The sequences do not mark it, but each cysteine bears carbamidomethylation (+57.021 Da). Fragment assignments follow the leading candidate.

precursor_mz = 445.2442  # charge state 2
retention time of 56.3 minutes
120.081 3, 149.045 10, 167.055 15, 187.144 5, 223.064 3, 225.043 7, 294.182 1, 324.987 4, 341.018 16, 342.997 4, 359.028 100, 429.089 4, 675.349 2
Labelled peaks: {"187.144": "a2", "120.081": "imm F", "675.349": "y5", "294.182": "y2"}
Best candidate: TIFSFFK
Posterior probability: 90%
Mods: none | Chemical formula: C46H64N8O10 | Monoisotopic mass: 888.4745 Da | Explained intensity: 6% | Bond coverage: 2 of 6 | Source protein: ATP-dependent RNA helicase abstrakt (abs, Q9V3C0) | Neutral mass: 888.474 Da

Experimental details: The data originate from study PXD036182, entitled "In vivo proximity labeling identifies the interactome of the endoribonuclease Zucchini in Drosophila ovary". This one is from Drosophila melanogaster. The sample: material: ovary; extract: streptavidin-enriched biotinylated peptides. The sample was digested using trypsin. Mass spectrometer: Orbitrap Eclipse. Fragmentation method: HCD.